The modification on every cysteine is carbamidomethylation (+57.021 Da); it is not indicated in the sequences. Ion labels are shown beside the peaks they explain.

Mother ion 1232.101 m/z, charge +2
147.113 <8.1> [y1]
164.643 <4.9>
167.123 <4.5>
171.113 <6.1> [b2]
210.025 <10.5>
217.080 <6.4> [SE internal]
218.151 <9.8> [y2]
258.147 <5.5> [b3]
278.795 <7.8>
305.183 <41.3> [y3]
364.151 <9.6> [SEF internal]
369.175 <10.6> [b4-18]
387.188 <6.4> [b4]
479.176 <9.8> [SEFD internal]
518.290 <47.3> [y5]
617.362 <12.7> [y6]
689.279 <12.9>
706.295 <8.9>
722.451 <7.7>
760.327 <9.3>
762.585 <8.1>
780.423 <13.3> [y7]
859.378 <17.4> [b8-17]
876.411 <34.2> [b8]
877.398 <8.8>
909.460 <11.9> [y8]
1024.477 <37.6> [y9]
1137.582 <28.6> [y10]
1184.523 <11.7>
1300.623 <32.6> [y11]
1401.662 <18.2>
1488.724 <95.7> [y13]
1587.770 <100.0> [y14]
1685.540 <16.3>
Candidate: AVSEFDNLVSTYIDEYVNVSAK (confidence 99%)
Mods: none | Formula: C110H167N25O39 | Share of listed intensity explained: 81% | Bond coverage: 15 of 21 | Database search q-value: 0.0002 | Organism: Acanthamoeba castellanii

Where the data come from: Organism: Acanthamoeba castellanii str. Neff. Enzymatic digestion was performed using trypsin.